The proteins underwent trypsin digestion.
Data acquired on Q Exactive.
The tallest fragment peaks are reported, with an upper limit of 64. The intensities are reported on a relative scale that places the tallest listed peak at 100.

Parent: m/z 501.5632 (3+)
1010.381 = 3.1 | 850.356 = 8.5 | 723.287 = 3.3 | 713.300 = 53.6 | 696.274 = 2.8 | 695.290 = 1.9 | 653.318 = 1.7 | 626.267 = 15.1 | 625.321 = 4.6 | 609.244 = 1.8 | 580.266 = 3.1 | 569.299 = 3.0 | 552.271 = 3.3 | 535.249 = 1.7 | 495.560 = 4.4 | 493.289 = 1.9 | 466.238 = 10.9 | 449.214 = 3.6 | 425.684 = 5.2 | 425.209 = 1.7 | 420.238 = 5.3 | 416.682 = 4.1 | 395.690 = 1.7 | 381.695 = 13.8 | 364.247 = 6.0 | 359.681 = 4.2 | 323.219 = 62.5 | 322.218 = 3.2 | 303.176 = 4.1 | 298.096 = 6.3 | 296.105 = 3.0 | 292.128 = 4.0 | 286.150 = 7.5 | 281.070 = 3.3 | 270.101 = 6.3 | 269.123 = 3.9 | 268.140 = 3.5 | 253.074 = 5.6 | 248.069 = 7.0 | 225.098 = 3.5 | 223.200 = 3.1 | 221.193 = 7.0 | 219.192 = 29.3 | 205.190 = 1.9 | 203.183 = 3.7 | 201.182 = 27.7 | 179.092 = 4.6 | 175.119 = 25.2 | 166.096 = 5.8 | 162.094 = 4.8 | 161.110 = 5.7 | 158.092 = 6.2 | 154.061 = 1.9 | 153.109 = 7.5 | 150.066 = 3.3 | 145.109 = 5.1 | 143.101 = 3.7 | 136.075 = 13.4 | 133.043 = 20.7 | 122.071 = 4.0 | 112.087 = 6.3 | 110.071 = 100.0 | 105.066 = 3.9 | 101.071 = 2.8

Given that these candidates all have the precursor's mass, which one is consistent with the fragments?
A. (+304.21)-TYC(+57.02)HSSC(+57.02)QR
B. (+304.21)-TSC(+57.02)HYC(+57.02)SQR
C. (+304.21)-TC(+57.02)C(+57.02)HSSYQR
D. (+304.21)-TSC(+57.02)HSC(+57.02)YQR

Result: D, (+304.21)-TSC(+57.02)HSC(+57.02)YQR.

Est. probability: 99%
Peak assignments: [(110.071, "imm H"), (713.300, "y5"), (175.119, "y1"), (133.043, "imm C(cam)"), (626.267, "y4"), (136.075, "imm Y"), (466.238, "y3"), (850.356, "y6"), (286.150, "y2-NH3"), (248.069, "int(SC(+57.02))"), (298.096, "int(C(+57.02)H)"), (112.087, "imm R-NH3"), (270.101, "int(C(+57.02)H-CO)"), (158.092, "y1-NH3"), (425.684, "y6^2"), (625.321, "a3"), (495.560, "p-H2O^3"), (416.682, "y6-H2O^2"), (303.176, "y2"), (292.128, "int(YQ)"), (449.214, "y3-NH3"), (225.098, "int(HS)"), (1010.381, "y7"), (696.274, "y5-NH3"), (101.071, "imm Q"), (695.290, "y5-H2O"), (493.289, "b2"), (609.244, "y4-NH3"), (653.318, "b3"), (395.690, "b4^2")]